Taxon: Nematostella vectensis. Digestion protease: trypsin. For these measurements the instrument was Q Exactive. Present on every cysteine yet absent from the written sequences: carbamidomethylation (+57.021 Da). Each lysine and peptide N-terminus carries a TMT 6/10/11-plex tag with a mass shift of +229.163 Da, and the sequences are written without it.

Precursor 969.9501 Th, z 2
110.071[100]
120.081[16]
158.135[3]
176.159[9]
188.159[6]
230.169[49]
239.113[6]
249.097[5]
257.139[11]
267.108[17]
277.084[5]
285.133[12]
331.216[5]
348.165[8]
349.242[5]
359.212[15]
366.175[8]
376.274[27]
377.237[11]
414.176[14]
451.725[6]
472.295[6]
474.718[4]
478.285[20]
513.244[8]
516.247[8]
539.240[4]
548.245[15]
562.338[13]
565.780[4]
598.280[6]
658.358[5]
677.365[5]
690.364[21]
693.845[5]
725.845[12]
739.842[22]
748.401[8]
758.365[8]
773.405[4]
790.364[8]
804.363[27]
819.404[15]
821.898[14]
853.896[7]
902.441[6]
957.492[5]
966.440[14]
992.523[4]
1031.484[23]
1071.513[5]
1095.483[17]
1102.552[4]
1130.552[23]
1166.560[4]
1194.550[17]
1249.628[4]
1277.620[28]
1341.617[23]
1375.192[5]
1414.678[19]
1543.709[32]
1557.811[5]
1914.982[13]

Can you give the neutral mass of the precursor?
First m/z − 1.00728, then × 2: 1937.886 Da.

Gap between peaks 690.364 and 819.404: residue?
A difference of 129.040 is observed; it matches glutamate (E), residue mass 129.043.

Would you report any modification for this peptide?
Reportable modification: yes; oxidation on M6.

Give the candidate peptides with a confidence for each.
- FTPDEM[Oxidation]EVFHEVVD: 99%

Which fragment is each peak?
m/z 110.07: imm. H
m/z 120.08: imm. F
m/z 230.17: intact tag
m/z 348.17: internal HEV-H2O
m/z 349.24: a1
m/z 366.18: internal HEV
m/z 377.24: b1
m/z 414.18: internal FHE
m/z 478.29: b2
m/z 513.24: internal EVFH
m/z 598.28: y5
m/z 690.36: b4
m/z 739.84: b10++
m/z 804.36: b11++
m/z 819.40: b5
m/z 853.90: b12++
m/z 902.44: b6-CH4SO
m/z 966.44: b6
m/z 1031.48: b7-CH4SO
m/z 1095.48: b7
m/z 1130.55: b8-CH4SO
m/z 1166.56: a8
m/z 1194.55: b8
m/z 1277.62: b9-CH4SO
m/z 1341.62: b9
m/z 1414.68: b10-CH4SO

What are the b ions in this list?
b1, b2, b4, b5, b6, b7, b8, b9, b10, b11 and b12.